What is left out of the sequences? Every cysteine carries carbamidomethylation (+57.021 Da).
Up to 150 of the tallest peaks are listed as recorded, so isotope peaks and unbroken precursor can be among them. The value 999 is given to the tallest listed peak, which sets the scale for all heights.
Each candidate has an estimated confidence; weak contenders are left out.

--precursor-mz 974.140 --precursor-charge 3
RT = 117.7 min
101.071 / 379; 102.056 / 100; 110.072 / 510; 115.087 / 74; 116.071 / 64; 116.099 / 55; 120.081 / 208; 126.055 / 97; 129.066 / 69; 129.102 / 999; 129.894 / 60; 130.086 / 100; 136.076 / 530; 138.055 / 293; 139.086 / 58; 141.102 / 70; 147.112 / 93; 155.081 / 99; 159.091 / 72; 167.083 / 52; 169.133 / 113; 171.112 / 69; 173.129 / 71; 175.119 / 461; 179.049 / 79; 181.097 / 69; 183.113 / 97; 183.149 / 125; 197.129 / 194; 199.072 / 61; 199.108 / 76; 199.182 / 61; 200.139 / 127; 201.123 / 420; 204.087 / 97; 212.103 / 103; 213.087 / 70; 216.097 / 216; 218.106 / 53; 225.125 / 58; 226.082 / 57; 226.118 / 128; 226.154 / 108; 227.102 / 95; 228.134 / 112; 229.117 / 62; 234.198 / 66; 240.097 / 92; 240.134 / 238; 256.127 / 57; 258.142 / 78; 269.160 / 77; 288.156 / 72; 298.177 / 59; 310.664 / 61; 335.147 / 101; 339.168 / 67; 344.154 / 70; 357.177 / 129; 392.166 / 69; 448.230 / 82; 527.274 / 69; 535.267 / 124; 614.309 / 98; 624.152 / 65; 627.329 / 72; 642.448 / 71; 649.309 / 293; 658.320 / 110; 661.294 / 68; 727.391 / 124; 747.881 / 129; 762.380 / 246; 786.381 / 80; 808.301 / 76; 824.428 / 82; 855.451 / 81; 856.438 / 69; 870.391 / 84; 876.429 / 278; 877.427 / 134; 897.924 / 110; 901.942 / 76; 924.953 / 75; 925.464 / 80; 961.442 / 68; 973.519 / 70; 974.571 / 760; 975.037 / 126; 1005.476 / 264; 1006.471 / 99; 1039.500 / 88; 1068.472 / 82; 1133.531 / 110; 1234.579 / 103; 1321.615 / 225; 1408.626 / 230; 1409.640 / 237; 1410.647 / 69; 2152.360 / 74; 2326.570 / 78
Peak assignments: y1 at 175.119, y2 at 335.147, y3 at 448.230, y4 at 535.267, y5 at 649.309, y6 at 762.380, y7 at 876.429, y8 at 1005.476, y9 at 1133.531, y10 at 1234.579, y11 at 1321.615, y12 at 1408.626, b2 at 229.117, b3 at 357.177, b5 at 614.309, b6 at 727.391, b7 at 855.451, b3-18 at 339.168, b9-17^2 at 527.274, b13-18^2 at 747.881, a2 at 201.123, int(ISS) at 288.156, int(QSQ) at 344.154, imm. Q at 101.071, imm. E at 102.056, y7 iso1 at 877.427, y8 iso1 at 1006.471, y12 iso1 at 1409.640, y12 iso2 at 1410.647
Best candidate: DIQKELQSQQSNISSTQENLNSLCR
Posterior probability: 0.99
Protein's organism: Homo sapiens
Measured neutral mass: 2919.398 Da

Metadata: The sample was sourced from Homo sapiens. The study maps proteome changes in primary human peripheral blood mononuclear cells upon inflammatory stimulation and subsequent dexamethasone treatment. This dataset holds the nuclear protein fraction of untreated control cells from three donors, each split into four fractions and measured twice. The sample: material: peripheral blood mononuclear cells; treatment: untreated control; extract: nuclear proteins; method: Q Exactive LC-MS/MS. The protease here was trypsin. Precursor fragmentation: HCD.